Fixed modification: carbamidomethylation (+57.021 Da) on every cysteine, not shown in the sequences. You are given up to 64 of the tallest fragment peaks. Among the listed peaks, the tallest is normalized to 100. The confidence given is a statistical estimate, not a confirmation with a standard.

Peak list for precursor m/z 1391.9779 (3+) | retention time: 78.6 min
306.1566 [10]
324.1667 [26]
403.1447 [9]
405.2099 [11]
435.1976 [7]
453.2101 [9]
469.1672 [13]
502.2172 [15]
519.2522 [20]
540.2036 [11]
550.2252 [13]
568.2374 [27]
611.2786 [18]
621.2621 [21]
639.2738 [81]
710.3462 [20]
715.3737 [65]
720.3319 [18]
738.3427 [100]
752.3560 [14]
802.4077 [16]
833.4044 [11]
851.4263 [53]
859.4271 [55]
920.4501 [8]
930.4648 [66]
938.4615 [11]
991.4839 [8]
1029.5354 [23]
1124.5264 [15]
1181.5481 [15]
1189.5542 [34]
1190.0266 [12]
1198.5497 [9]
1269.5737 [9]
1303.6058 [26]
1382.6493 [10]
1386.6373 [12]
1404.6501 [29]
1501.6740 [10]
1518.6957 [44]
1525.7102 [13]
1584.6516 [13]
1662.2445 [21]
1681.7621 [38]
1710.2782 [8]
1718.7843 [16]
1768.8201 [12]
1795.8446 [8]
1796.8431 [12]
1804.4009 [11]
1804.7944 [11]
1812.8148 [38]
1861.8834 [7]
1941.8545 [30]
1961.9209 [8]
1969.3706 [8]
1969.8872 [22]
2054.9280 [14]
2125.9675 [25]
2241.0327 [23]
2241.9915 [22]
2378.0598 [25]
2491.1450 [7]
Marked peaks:
mz,ion
306.1566,b3-H2O
324.1667,b3
403.1447,internal-SEDA
405.2099,y3
435.1976,b4-H2O
453.2101,b4
469.1672,internal-HSED
519.2522,y4
550.2252,b5-H2O
568.2374,b5
611.2786,a6
621.2621,b6-H2O
639.2738,b6
710.3462,a7
715.3737,y6
720.3319,b7-H2O
738.3427,b7
802.4077,y7
851.4263,b8
859.4271,y8
920.4501,b9-H2O
930.4648,y9
938.4615,b9
991.4839,b10-H2O
1029.5354,y10
1124.5264,b11
1181.5481,b23 2+
1189.5542,y11
1303.6058,y12
1386.6373,y13-H2O
1404.6501,y13
1501.6740,y14-NH3
1518.6957,y14
1525.7102,y28 2+
1662.2445,y31 2+
1681.7621,y15
1710.2782,y32-NH3 2+
1718.7843,y32 2+
1812.8148,y16
1941.8545,y17
2054.9280,y18
2125.9675,y19
2378.0598,y21
2491.1450,y22
What it could be:
* VHSEDAVISADSSTGQVIHDALEMYNTNCVAGSPVNTER [near certain, 98%]
Modified residues: only the fixed ones
Elemental formula: C172H273N51O66S2
Theoretical neutral mass: 4172.9015 Da
Precursor mass error: +2.5 ppm
From protein: Vitellogenin domain-containing protein (DPMN_192633, A0A9D4BFA6)
Organism: Dreissena polymorpha

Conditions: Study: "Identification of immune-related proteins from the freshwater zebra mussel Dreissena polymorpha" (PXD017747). Organism(s): Dreissena polymorpha. Digestion protease: trypsin. Which instrument? Q Exactive HF.